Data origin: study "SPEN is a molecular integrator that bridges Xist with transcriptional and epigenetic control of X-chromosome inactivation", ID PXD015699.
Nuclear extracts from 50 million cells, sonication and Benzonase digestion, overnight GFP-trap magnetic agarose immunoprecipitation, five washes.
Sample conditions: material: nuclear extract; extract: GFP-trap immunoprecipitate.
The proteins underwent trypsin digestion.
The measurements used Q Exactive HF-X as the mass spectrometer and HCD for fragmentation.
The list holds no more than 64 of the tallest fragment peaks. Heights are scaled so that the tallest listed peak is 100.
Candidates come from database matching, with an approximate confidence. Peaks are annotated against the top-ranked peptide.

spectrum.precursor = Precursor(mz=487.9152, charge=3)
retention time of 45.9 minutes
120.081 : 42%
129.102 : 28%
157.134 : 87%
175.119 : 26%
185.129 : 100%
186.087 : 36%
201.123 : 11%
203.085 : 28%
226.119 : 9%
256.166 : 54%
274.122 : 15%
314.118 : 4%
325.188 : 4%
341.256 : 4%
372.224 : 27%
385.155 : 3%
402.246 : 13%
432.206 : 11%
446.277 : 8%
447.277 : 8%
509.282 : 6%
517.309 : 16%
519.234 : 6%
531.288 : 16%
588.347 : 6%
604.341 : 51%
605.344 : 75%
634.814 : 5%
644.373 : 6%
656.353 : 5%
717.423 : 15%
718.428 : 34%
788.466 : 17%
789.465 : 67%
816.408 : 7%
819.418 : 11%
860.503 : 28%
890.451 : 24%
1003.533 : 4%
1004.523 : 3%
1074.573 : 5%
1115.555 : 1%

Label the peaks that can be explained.
120.081 imm. F; 186.087 b2; 129.102 y1-H2O; 372.224 y3; 890.451 y7; 819.418 y6; 509.282 y4; 656.353 y5; 1074.573 y9; 1003.533 y8

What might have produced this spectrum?
GQAMAIAYFHPQK - near certain
Probable co-eluting peptide: LAALSASLAR (2+, m/z 486.80): 175.119 y1; 185.129 b2; 256.166 b3; 517.309 y5; 604.341 y6; 717.423 y7; 788.466 y8